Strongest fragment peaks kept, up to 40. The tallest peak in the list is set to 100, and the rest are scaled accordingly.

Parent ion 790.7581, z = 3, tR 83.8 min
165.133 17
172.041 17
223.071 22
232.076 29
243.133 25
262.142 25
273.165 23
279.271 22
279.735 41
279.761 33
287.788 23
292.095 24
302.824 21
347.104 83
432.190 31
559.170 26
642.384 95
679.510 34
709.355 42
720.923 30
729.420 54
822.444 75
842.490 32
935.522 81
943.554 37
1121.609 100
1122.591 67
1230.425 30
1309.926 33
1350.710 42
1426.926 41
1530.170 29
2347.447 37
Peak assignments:
* 262.142 = y(2) +DK
* 273.165 = y(5)²⁺ +GLL
* 642.384 = y(6) +P
* 729.420 = y(7) +S
* 842.490 = y(8) +I
* 943.554 = y(9) +T
First choice: NTGEILGLAGC[Carbamidomethyl]DLLTISPGLLDK
Est. probability: 90%
Elemental formula: C103H176N26O35S; Share of listed intensity explained: 20%; Cleavages seen: 6 of 22; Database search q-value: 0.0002; Source protein: Transaldolase (RRG08_012317, A0AAE1BB11); Position in protein: 238-260; Measured neutral mass: 2369.252 Da

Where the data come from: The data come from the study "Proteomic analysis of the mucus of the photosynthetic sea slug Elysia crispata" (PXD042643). The material is from Elysia crispata. Experimental condition: material: mucus; time: adult. The protease used was trypsin. Acquisition: HCD on Q Exactive.